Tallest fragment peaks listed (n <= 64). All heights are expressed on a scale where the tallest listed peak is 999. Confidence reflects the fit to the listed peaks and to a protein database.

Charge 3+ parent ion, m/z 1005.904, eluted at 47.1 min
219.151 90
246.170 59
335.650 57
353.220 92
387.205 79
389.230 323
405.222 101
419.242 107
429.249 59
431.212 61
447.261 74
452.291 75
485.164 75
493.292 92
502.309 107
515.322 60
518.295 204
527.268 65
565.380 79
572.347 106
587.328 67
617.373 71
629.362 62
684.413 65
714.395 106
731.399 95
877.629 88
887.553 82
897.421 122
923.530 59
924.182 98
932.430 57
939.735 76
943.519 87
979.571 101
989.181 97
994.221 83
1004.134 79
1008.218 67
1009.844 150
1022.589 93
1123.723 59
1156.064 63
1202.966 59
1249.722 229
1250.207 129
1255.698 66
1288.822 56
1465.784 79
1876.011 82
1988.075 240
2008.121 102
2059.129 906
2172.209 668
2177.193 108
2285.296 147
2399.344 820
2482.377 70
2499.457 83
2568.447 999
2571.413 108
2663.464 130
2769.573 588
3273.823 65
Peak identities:
1988.075  y17
2059.129  y18 +A
2172.209  y19 +I
2285.296  y20 +L
2399.344  y21 +N
1249.722  y22²⁺ +V
2769.573  y25 +SLA
447.261  b4
518.295  b5 +A
617.373  b6 +V
731.399  b7 +N
429.249  b4-H2O
714.395  b7-NH3
219.151  a2
Peptide candidates:
#1 VFSLAVNLIAIDSQVLC[Carbamidomethyl]GAVKW[Oxidation]LILEK | 30%
#2 none of these | 70%

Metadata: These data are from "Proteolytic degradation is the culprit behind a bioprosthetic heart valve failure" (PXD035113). The analysed material came from Homo sapiens. Proteolysis: trypsin. For these measurements the instrument was maXis.